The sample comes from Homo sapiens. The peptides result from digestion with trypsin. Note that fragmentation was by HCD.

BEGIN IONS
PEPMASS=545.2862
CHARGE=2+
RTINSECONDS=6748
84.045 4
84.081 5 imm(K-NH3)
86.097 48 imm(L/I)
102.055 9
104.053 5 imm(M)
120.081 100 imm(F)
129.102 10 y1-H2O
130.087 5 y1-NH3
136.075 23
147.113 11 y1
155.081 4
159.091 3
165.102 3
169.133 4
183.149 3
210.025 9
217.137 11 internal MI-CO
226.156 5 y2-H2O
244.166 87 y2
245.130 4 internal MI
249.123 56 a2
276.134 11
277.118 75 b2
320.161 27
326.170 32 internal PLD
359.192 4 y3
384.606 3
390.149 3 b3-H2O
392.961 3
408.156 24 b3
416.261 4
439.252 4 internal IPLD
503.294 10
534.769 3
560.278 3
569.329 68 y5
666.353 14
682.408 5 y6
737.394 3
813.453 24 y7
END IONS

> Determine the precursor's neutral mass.
1088.558 Da, the result of (m/z minus 1.00728) times 2.

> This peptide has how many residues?
9 residues long.

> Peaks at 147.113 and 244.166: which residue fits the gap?
With a residue mass of 97.053, proline (P) matches the gap of 97.053.

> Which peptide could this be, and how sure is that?
FQ[Deamidated]MIPLDPK
Certainty: 0.99
Not ruled out: none

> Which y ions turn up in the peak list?
y1, y2, y3, y5, y6 and y7.

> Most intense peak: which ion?
The signal at m/z 120.081 corresponds to imm(F), namely the immonium ion of phenylalanine.

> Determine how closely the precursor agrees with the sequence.
The calculated m/z equals 545.2861; accordingly, the error equals +0.2 ppm.